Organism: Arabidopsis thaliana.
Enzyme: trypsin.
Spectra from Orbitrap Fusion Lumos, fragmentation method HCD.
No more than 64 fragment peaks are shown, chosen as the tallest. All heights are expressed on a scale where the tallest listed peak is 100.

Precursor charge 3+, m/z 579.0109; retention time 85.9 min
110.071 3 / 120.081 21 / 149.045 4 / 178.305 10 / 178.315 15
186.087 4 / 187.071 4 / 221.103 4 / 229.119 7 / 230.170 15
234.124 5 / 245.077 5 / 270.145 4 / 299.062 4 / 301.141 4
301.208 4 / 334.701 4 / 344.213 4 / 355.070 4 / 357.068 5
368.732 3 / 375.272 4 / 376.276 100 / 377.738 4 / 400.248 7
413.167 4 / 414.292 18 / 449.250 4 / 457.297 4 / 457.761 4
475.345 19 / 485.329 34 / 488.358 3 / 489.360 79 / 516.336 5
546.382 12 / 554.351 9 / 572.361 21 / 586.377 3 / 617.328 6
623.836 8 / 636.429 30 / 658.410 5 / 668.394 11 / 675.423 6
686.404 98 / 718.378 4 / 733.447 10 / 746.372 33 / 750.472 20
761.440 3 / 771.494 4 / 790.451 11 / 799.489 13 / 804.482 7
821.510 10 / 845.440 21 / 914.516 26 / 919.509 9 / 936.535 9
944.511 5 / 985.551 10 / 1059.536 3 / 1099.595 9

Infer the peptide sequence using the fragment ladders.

The precursor at m/z 579.0109 with charge 3+ has a neutral mass of 1734.011 Da.

Starting from water plus a proton (19.018), the y series reads from the C-terminus:
y1 376.276: +357.258 = K(+229.16)
y2 489.360: +113.084 = L/I
y3 636.429: +147.069 = F
y4 750.472: +114.043 = N
y5 821.510: +71.038 = A
y6 936.535: +115.025 = D
What remains between the final y ion and the whole peptide (MH+)? 798.48 = a stretch that the mass alone does not identify

b series | from N-terminus | start H+ (1.007):
b1 301.208: +300.201 = A with the terminal +229.16
b2 414.292: +113.084 = L/I
b3 485.329: +71.037 = A
b4 572.361: +87.032 = S
b5 686.404: +114.043 = N
b6 799.489: +113.085 = L/I
b7 914.516: +115.027 = D
b8 985.551: +71.035 = A
b9 1099.595: +114.044 = N
Last b -> MH+ - H2O (whole peptide): 617.41 = a stretch that the mass alone does not identify

We match the spectrum to (tmt)-AIASNIDANFLK(tmt), calculated mass 1734.008 Da. Caveat: nothing in these steps tells L from I.

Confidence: 0.99
Fragment ions: y1 at 376.276 | b5 at 686.404 | y2 at 489.360 | b3 at 485.329 | y3 at 636.429 | b7 at 914.516 | immonium F at 120.081 | b4 at 572.361 | y4 at 750.472 | b2 at 414.292 | intact tag at 230.170 | b6 at 799.489 | b5-H2O at 668.394 | y4-NH3 at 733.447 | b8 at 985.551 | y5 at 821.510 | b9 at 1099.595 | y6 at 936.535 | b4-H2O at 554.351 | y6-NH3 at 919.509 | y5-NH3 at 804.482 | int ID at 229.119 | a5 at 658.410 | b1 at 301.208 | int AN at 186.087 | int DA at 187.071 | a6 at 771.494
Another precursor seems to contribute: (tmt)-NLC(cam)EVVDEAVK(tmt), charge 3, m/z 578.65; its peaks: b2 at 457.297 | y2 at 475.345 | y3 at 546.382 | b3 at 617.328 | y4 at 675.423 | b4 at 746.372 | y5 at 790.451 | b5 at 845.440 | b6 at 944.511 | b7 at 1059.536